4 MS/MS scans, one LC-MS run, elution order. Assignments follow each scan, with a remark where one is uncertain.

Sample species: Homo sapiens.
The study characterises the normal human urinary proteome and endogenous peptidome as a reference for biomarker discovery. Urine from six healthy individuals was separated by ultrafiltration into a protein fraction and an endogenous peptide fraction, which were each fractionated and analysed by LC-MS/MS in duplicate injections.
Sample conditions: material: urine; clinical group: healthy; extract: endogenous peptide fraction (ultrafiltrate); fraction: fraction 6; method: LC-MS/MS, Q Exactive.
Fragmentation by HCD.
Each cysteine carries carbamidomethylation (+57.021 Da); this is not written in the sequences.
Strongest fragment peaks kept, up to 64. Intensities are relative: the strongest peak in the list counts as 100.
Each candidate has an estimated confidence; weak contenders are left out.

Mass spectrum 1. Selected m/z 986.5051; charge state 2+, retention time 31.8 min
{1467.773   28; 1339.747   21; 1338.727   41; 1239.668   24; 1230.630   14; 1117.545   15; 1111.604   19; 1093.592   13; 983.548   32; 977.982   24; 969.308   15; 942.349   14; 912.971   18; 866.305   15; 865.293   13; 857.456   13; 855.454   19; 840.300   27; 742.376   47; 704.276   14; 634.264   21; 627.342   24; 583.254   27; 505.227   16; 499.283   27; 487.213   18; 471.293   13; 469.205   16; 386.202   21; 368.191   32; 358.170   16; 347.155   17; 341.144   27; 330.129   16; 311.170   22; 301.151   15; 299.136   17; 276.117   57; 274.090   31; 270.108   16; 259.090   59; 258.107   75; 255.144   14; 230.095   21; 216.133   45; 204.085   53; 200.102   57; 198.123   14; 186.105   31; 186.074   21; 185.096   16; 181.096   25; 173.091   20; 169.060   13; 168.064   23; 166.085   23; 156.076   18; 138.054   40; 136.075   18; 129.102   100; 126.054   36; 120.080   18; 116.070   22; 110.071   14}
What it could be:
- [Acetyl]-ASKGLQDLKQQVEGTAQE (99%)
PTMs: acetylation on the N-terminus
Matched intensity: 53%
Backbone bonds with an ion: 13 of 17
Assigned peaks: 276.12 is y2+; 347.16 is y3+; 505.23 is y5+; 634.26 is y6+; 1117.55 is y10+; 1230.63 is y11+; 386.20 is b4+; 499.28 is b5+; 627.34 is b6+; 742.38 is b7+; 855.45 is b8+; 983.55 is b9+; 1111.60 is b10+; 1239.67 is b11+; 1338.73 is b12+; 1467.77 is b13+; 912.97 is b17++; 258.11 is y2-H2O+; 259.09 is y2-NH3+; 330.13 is y3-NH3+; 487.21 is y5-H2O+; 311.17 is b3-H2O+; 368.19 is b4-H2O+; 1093.59 is b10-H2O+; 173.09 is a2+; 471.29 is a5+; 977.98 is parent-NH3++; 198.12 is internal SK-H2O; 200.10 is internal AQ; 216.13 is internal SK; 301.15 is internal TAQ; 358.17 is internal GTAQ

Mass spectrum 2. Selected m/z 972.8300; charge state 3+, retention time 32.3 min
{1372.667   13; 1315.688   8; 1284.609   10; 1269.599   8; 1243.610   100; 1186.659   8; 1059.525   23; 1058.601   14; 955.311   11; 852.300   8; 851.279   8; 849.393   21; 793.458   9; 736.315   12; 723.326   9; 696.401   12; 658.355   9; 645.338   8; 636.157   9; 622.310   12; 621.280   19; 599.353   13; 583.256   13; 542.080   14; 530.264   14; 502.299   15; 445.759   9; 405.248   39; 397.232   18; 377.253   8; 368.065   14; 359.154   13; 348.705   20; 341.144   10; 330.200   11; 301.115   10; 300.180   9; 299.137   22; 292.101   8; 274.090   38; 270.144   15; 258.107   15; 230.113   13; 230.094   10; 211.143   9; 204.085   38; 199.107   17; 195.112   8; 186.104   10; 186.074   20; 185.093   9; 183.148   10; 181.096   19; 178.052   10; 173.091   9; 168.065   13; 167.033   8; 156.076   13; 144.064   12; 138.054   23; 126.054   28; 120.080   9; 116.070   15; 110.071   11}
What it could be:
- PPPLPPPPPPAQETQEPSPILDSEETR (99%)
PTMs: none
Matched intensity: 38%
Backbone bonds with an ion: 15 of 26
Assigned peaks: 621.28 is y5+; 736.32 is y6+; 849.39 is y7+; 1059.53 is y9+; 530.26 is y9++; 1243.61 is y11+; 622.31 is y11++; 1372.67 is y12+; 195.11 is b2+; 405.25 is b4+; 502.30 is b5+; 599.35 is b6+; 696.40 is b7+; 793.46 is b8+; 1058.60 is b11+; 1186.66 is b12+; 1315.69 is b13+; 377.25 is a4+; 341.14 is internal QET-H2O; 359.15 is internal QET

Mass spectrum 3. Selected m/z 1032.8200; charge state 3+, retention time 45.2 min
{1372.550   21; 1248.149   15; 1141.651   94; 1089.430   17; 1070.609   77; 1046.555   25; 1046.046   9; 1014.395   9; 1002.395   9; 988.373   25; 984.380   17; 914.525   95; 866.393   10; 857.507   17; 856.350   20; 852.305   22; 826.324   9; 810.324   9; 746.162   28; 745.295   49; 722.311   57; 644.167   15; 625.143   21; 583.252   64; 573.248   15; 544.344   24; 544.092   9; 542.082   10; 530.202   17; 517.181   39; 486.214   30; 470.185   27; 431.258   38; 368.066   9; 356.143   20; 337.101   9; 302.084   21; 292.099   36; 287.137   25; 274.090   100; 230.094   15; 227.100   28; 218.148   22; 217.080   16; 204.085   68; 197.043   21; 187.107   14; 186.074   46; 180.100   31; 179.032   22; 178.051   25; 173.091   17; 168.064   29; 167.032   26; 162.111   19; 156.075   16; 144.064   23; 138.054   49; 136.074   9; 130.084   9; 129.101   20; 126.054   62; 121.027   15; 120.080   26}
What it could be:
- DGQDTPTSAESPDAPEEN[Deamidated]IAGVGAEILNVAK (75%)
- DGQDTPTSAESPDAPEENIAGVGAEILNVAK with an M+1 precursor (10%)
Deamidation and a 13C precursor both add about 1 Da.
Assigned peaks for the first candidate: 218.15 is y2+; 431.26 is y4+; 544.34 is y5+; 857.51 is y8+; 914.53 is y9+; 1070.61 is y11+; 1141.65 is y12+; 517.18 is b5+; 1002.40 is b10+; 1089.43 is b11+; 1372.55 is b14+; 129.10 is y1-H2O+; 130.08 is y1-NH3+; 984.38 is b10-H2O+; 356.14 is internal PEE; 486.21 is internal PTSAE; 573.25 is internal PTSAES

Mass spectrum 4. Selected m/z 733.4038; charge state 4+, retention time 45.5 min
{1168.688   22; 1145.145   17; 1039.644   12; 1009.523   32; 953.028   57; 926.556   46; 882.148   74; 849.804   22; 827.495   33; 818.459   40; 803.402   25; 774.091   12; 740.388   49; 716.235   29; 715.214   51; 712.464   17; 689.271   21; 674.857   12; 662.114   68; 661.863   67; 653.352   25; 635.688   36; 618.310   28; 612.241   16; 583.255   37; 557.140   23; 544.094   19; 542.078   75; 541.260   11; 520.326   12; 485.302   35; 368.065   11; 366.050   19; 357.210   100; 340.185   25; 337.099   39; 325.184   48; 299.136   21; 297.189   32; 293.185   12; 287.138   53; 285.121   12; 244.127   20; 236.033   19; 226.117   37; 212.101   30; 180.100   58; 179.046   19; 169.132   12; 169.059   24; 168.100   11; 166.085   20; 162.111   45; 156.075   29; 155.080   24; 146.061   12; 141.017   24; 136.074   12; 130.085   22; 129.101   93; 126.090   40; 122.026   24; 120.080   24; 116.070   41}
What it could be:
- [Acetyl]-MIPGGLSEAKPATPEIQEIVDKVKPQL (90%)
PTMs: acetylation on the N-terminus
Matched intensity: 42%
Backbone bonds with an ion: 12 of 26
Assigned peaks: 357.21 is y3+; 485.30 is y4+; 712.46 is y6+; 827.50 is y7+; 926.56 is y8+; 1039.64 is y9+; 520.33 is y9++; 1168.69 is y10+; 818.46 is y14++; 953.03 is y17++; 635.69 is y17+++; 774.09 is y21+++; 849.80 is y24+++; 882.15 is y25+++; 661.86 is y25++++; 287.14 is b2+; 340.19 is y3-NH3+; 146.06 is a1+; 212.10 is internal PGG; 297.19 is internal AKP; 325.18 is internal IPGG; 541.26 is internal PGGLSE; 662.11 is y25++++ isotope